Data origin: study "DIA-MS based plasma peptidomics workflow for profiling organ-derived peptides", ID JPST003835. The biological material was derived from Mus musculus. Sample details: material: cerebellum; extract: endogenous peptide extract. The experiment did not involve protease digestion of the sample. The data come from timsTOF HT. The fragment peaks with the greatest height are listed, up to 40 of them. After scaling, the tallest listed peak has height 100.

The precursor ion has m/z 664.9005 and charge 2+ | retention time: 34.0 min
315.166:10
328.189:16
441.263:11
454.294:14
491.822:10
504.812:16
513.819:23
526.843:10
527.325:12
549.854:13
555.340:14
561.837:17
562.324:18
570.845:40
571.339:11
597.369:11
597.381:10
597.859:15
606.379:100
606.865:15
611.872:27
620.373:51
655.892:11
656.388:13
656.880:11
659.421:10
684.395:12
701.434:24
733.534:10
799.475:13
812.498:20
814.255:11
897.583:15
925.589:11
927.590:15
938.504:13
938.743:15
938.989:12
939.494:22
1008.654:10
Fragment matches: 328.189: b3 +(+42.01)-ATL, 441.263: b4 +L, 597.369: b5 +R, 684.395: b6 +S, 812.498: b7 +K, 925.589: b8 +L, 513.819: b9++ +T, 570.845: b10++ +N, 620.373: b11++ +V, 454.294: b8-H2O++, 504.812: b9-H2O++, 561.837: b10-H2O++, 562.324: b10-NH3++, 611.872: b11-NH3++, 897.583: a8, 655.892: p-H2O++, 656.388: p-NH3++, 315.166: internal TNV
Match: (+42.01)-ATLLRSKLTNVA, almost certain
Calculated mass: 1327.7823 Da | Precursor error: +3.1 ppm | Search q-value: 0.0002 | Stretches of unproven order: A1-L3